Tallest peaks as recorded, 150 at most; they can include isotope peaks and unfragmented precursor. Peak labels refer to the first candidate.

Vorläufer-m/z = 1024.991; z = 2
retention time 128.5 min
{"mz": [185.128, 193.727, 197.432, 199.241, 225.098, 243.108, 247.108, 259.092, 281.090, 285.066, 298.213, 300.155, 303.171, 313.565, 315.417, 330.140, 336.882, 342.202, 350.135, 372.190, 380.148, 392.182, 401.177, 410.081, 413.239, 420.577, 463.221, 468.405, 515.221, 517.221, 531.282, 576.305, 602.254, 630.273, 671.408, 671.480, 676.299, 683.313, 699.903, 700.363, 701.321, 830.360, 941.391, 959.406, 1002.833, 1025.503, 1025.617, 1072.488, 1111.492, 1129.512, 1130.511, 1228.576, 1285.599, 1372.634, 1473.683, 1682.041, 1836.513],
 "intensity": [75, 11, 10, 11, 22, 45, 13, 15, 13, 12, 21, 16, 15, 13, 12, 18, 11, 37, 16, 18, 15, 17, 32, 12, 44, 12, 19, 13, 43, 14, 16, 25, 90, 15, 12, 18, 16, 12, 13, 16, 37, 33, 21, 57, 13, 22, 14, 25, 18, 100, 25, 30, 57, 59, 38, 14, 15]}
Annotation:
243.108 y2 +SH
330.140 y3 +S
401.177 y4 +A
515.221 y5 +N
602.254 y6 +S
701.321 y7 +V
830.360 y8 +E
959.406 y9 +E
1072.488 y10 +I
1129.512 y11 +G
1228.576 y12 +V
1285.599 y13 +G
1372.634 y14 +S
1473.683 y15 +T
185.128 b2 +AL
298.213 b3 +L
413.239 b4 +D
576.305 b5 +Y
225.098 y2-H2O
683.313 y7-H2O
941.391 y9-H2O
1111.492 y11-H2O
259.092 EE internal
300.155 GIE internal
342.202 LLD internal
372.190 VSNA internal
380.148 DYT internal
392.182 LDY internal
1130.511 y11 13C
Call: ALLDYTSGVGIEEVSNASSH
Probability: 99%
Lower-ranked matches: nothing close
Mods: none; Elemental formula: C87H137N23O34; Theoretical neutral mass: 2047.9698 Da; Share of listed intensity explained: 73%; Cleavages seen: 17 of 19; From protein: Outer membrane efflux protein, putative (CT1347, Q8KCR6); Species: Chlorobaculum tepidum

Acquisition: The sample comes from Chlorobaculum tepidum TLS. Proteins were proteolysed with trypsin. The fragments were produced by HCD.